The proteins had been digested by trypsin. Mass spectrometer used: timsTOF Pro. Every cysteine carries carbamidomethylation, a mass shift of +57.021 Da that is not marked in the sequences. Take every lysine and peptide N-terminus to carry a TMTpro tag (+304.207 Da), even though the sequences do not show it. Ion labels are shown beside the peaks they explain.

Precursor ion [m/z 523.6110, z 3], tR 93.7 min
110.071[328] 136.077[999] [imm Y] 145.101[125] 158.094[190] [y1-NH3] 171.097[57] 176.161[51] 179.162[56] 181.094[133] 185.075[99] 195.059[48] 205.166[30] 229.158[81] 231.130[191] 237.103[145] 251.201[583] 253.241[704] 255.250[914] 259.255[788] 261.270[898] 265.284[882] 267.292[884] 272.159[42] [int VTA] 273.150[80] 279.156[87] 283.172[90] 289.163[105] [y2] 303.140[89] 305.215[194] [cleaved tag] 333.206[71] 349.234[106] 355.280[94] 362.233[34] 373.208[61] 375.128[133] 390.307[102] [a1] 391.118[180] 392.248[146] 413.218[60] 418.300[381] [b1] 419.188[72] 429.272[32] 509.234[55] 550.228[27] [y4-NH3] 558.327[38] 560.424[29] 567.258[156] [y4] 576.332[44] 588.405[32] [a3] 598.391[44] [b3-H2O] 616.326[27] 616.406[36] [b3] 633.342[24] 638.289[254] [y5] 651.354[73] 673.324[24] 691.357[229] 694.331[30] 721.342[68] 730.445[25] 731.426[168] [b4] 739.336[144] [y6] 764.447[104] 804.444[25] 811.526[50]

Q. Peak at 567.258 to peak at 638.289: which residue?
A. The gap amounts to 71.031; the matching residue is alanine (A) at residue mass 71.037.

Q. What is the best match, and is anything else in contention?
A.
1) LPTDVTAYDNR - near certain